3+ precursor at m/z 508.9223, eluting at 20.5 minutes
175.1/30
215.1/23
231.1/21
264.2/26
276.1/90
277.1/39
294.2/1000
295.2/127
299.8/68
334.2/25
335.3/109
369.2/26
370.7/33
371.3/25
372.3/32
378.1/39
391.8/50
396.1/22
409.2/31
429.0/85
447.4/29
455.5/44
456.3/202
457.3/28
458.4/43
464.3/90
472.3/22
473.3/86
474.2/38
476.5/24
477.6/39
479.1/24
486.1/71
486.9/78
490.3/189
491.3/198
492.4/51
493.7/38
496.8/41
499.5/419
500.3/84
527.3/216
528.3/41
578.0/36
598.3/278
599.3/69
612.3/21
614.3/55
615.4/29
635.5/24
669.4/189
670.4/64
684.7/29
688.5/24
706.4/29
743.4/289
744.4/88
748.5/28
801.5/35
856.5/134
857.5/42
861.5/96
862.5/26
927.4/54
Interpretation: RVDQDELAAASH(+57.02)R
Match probability: 90%
Explained intensity: 47% | Observed mass: 1523.745 Da | Order not fixed by the main ion series: R1-V2, Q4-D5, A10-S11
Ions assigned: 175.1 -> y1, 335.3 -> y6²⁺, 369.2 -> y2, 371.3 -> b3, 372.3 -> b6²⁺, 391.8 -> y7²⁺, 429.0 -> b7²⁺, 456.3 -> y3 or y8²⁺, 464.3 -> b8²⁺, 499.5 -> b4 or b9²⁺, 527.3 -> y4, 528.3 -> y4 iso1, 598.3 -> y5, 599.3 -> y5 iso1, 614.3 -> b5, 615.4 -> b5 iso1, 635.5 -> y11²⁺, 669.4 -> y6, 670.4 -> y6 iso1, 743.4 -> b6, 744.4 -> b6 iso1, 856.5 -> b7, 857.5 -> b7 iso1, 927.4 -> b8

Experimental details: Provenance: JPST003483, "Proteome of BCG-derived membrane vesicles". Biological source: Mycobacterium tuberculosis variant bovis BCG. Sample details: strain: BCG; material: membrane vesicles; extract: SDS-PAGE in-gel tryptic digest. Cleaved with trypsin. The instrument used was LTQ Orbitrap Velos Pro. The fragment scans are low resolution (about ±0.5 m/z).